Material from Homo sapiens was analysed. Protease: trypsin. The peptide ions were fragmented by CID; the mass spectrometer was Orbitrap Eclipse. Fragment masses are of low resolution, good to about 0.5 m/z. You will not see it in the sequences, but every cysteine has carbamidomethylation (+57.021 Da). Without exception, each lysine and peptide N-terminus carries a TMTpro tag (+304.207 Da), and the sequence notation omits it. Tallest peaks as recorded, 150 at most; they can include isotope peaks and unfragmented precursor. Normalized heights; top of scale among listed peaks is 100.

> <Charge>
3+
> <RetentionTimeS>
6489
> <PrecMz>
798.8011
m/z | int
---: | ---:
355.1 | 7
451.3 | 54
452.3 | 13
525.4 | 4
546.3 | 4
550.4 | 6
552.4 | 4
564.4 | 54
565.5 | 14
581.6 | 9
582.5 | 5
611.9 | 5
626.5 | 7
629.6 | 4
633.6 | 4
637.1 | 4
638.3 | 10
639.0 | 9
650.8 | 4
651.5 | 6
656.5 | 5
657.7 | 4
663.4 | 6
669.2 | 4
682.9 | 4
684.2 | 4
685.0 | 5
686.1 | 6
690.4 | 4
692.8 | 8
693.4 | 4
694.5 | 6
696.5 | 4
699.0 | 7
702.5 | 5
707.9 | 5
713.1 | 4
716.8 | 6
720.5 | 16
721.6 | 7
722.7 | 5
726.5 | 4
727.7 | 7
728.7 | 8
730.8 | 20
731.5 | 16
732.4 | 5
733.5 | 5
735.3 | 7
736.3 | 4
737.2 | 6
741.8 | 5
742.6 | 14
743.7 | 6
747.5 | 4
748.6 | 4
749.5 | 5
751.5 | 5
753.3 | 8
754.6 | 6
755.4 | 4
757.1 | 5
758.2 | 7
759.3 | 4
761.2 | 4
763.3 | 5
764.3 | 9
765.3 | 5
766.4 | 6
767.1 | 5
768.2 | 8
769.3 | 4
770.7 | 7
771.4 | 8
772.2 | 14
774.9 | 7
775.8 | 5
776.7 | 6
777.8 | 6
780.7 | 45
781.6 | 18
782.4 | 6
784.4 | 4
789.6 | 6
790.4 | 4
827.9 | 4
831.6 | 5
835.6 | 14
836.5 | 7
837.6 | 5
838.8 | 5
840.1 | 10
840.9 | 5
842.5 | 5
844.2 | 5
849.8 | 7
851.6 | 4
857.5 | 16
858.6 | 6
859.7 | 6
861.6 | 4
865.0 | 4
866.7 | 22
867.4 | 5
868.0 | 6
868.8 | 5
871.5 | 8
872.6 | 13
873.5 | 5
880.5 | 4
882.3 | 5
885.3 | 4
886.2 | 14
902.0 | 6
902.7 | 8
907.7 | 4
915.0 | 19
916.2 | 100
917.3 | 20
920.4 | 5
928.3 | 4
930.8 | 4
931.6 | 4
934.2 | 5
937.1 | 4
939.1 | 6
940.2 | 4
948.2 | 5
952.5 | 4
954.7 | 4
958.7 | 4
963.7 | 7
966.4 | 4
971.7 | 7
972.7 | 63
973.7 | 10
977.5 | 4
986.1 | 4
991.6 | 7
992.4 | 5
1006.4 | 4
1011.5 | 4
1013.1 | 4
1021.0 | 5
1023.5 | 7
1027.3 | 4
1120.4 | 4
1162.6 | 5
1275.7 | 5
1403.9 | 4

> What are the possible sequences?
LQGSVMELLQGVDGVIK
Conf.: 99%

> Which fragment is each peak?
451.3 [y(1)], 452.3 [y(1) 13C], 564.4 [y(2)], 565.5 [y(2) 13C], 638.3 [b(9)++], 663.4 [y(3)], 690.4 [b(4)], 720.5 [y(4)], 721.6 [y(4) 13C], 730.8 [b(11)++], 780.7 [b(12)++], 789.6 [b(5)], 835.6 [y(5)], 836.5 [y(5) 13C], 857.5 [b(14)-H2O++], 866.7 [b(14)++], 916.2 [b(15)++], 920.4 [b(6)], 972.7 [b(16)++], 991.6 [y(7)], 992.4 [y(7) 13C], 1162.6 [b(8)], 1275.7 [b(9)], 1403.9 [b(10)]

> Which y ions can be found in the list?
y1, y2, y3, y4, y5 and y7.

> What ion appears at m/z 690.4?
The annotation at m/z 690.4 is b(4), which stands for the first 4 residues (LQGS), charge 1+.

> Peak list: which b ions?
b4, b5, b6, b8, b9, b10, b11, b12, b14, b15 and b16.

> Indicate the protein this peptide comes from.
Tripartite motif-containing protein 5 (TRIM5, Q9C035), residues 239 to 255.